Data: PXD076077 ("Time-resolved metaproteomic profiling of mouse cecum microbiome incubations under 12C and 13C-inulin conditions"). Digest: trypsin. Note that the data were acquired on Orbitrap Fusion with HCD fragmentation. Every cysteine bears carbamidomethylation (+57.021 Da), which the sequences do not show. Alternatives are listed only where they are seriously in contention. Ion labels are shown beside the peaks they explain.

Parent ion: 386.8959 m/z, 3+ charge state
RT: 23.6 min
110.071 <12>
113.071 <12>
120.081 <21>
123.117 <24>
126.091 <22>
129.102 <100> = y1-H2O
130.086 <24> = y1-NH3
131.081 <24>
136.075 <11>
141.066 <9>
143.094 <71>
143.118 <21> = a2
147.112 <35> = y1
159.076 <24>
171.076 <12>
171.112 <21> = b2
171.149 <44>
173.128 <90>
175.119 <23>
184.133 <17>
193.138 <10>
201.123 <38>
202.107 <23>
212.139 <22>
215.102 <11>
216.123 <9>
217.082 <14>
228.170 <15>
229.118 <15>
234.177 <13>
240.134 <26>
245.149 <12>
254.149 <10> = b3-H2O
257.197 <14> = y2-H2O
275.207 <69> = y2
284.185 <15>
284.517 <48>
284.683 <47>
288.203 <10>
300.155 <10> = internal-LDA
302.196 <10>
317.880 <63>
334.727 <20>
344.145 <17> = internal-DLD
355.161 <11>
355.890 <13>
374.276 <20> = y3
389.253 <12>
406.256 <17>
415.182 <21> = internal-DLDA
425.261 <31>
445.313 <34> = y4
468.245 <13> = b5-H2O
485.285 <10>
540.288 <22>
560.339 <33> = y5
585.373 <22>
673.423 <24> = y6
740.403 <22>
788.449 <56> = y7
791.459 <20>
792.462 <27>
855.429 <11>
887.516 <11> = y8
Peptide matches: {"LGTVDLDAVKK": 0.99}
Mods: none
Molecular formula: C51H91N13O17
Precursor mass error: +0.2 ppm
Intensity explained: 34%
Cleavages seen: 9 of 10
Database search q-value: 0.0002
Another precursor seems to contribute: VVTDSLDHLR (3+), giving 175.119 -> y1; 288.203 -> y2; 425.261 -> y3; 540.288 -> y4; 740.403 -> y6; 855.429 -> y7